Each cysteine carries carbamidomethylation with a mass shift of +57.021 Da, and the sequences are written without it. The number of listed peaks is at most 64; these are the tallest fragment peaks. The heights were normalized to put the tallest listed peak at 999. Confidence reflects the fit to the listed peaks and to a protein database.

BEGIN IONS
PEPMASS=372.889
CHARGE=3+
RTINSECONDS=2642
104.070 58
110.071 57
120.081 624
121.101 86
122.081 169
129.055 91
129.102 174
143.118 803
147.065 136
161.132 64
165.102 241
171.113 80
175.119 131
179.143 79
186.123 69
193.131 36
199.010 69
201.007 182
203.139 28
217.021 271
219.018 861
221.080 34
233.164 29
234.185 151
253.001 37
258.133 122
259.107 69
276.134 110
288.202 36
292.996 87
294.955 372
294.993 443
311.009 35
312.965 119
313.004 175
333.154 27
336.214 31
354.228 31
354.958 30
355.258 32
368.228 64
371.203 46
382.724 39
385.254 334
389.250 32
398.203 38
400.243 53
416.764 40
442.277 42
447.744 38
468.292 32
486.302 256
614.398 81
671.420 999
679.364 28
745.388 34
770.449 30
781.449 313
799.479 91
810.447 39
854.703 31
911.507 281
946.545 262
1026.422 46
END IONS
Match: GLFQGKTPLR
Confidence: 0.99
Could also be: -
Chemical formula: C51H85N15O13; Theoretical neutral mass: 1115.6451 Da; Explained intensity: 43%; Backbone bonds with an ion: 8 of 9; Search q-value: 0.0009; Source protein: Targeting protein for Xklp2 (TPX2, Q9ULW0); Position in protein: 53-62
Matched peaks:
- immonium F, 120.081
- a2, 143.118
- b2, 171.113
- y1, 175.119
- int GK, 186.123
- y3(2+), 193.131
- int FQ, 276.134
- y2, 288.202
- int FQG, 333.154
- y6(2+), 336.214
- y3-NH3, 368.228
- y3, 385.254
- y7(2+), 400.243
- y4-H2O, 468.292
- y4, 486.302
- y5, 614.398
- y6, 671.420
- y7, 799.479
- y8, 946.545

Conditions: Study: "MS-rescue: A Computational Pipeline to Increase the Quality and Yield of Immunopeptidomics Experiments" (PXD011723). Derived from Homo sapiens. The samples were not digested with a protease. Data acquired on Orbitrap Fusion Lumos.